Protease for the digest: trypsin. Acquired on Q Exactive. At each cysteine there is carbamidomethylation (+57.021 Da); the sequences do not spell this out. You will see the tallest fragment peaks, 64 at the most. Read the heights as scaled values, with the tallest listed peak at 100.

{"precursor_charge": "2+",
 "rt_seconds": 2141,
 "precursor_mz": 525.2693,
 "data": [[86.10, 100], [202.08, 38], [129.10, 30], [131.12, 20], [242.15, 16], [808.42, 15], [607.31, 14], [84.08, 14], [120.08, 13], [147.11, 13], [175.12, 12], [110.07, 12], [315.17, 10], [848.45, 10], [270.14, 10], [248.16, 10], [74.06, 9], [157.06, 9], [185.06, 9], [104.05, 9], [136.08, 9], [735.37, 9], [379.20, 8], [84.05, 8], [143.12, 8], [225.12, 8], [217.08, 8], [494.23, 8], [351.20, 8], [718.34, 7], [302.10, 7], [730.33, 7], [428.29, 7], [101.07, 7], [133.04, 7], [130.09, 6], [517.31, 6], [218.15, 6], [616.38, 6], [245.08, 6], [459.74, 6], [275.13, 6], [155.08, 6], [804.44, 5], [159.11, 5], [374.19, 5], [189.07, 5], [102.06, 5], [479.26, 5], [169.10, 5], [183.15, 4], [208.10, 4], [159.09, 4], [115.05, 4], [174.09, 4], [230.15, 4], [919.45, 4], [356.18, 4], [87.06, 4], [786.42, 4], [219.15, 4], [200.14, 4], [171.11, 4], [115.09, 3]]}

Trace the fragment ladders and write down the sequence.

The precursor at m/z 525.2693, charge 2+, has a neutral mass of 1048.524 Da.

y series | from C-terminus | start H2O + H+ (19.018):
y1 147.11: +128.09 = K
y2 248.16: +101.05 = T
y3 379.20: +131.04 = M
y4 494.23: +115.03 = D
y5 607.31: +113.08 = L/I
y6 735.37: +128.06 = Q
y7 848.45: +113.08 = L/I
MH+ - last y ion: 201.08 = a gap, perhaps N + S

b series | from N-terminus | start H+ (1.007):
b2 202.08: +201.07 = a gap, perhaps N + S
b3 315.17: +113.09 = L/I

These singly charged ions give only part of the sequence: <gap 201.07>LQLDMTK. I and L are not distinguished.

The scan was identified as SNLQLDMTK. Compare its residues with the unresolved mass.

201.07 Da is SN, whose residues add up to 201.075.
Whole peptide: calculated 1048.522 Da, measured 1048.524.

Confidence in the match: very high
Explained peaks:
ion	m/z
T immonium	74.06
Q-NH3 immonium	84.05
K-NH3 immonium	84.08
L/I immonium	86.10
N immonium	87.06
Q immonium	101.07
M immonium	104.05
y1-H2O	129.10
y1-NH3	130.09
y1	147.11
a2	174.09
b2-NH3	185.06
b2	202.08
int. LQ	242.15
y2	248.16
b3	315.17
y3	379.20
y4	494.23
y5	607.31
y6-NH3	718.34
y6	735.37
y7	848.45